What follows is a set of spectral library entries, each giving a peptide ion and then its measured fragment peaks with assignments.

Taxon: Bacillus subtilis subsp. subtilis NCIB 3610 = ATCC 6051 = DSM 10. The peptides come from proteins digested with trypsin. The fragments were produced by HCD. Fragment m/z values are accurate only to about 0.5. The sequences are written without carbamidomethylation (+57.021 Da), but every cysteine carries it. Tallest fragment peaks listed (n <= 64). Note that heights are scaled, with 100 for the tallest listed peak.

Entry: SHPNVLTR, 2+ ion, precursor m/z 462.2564
207.17: 3 (b2-H2O)
208.09: 13 (b2-NH3)
212.19: 3
225.21: 56 (b2)
226.04: 6
276.22: 1
311.16: 4
350.37: 6 (y6++)
389.20: 2 (y3)
409.91: 2
411.26: 1
412.22: 1
418.85: 4 (y7++)
424.22: 2
444.43: 1
453.63: 2
488.27: 2
525.38: 1
585.30: 1
602.34: 4 (y5)
682.27: 3 (y6-NH3)
699.34: 100 (y6)
700.35: 17 (y6 iso1)
Match probability: 0.99